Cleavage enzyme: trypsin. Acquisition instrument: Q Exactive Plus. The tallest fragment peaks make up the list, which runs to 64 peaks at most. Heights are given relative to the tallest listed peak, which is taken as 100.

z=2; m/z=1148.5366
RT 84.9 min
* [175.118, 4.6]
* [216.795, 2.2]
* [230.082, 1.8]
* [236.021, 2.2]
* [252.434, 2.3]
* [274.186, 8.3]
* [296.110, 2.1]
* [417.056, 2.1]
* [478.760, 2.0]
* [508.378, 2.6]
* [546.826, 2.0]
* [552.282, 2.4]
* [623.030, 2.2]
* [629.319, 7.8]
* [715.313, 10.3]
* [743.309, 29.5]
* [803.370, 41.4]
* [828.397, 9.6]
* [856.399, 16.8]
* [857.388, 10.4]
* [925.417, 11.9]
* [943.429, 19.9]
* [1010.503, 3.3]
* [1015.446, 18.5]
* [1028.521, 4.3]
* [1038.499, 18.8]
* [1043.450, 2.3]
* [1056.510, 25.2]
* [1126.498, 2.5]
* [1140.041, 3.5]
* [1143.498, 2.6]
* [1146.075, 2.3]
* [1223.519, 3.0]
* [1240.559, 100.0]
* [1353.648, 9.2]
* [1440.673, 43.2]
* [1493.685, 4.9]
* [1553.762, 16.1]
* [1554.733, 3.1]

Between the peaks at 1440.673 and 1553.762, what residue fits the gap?
Between the peaks lies a gap of 113.089, matching leucine or isoleucine (L/I), for which the residue mass is 113.084.

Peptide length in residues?
20 residues long.

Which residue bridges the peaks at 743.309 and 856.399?
Delta = 113.090; match: leucine or isoleucine (L/I) (residue mass 113.084).

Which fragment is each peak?
y1 at 175.118, y2 at 274.186, y5 at 629.319, a7 at 715.313, b7 at 743.309, y6 at 803.370, a8 at 828.397, b8 at 856.399, b9-H2O at 925.417, b9 at 943.429, y8 at 1015.446, b10-H2O at 1038.499, b10 at 1056.510, y9 at 1143.498, y10-NH3 at 1223.519, y10 at 1240.559, y11 at 1353.648, y12 at 1440.673, b14 at 1493.685, y13 at 1553.762

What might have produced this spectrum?
FEGSQGHISIPQPDC(pam)PEEVR
Probability: 0.90

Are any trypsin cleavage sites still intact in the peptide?
None present.

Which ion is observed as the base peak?
That's y10 at m/z 1240.559, in other words the last 10 residues (PQPDCPEEVR), charge 1+.

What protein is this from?
RNA polymerase II elongation factor ELL (Ell, O08856), residues 56 to 75.

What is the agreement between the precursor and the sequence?
Theoretical m/z = 1148.5368, thus error = -0.2 ppm.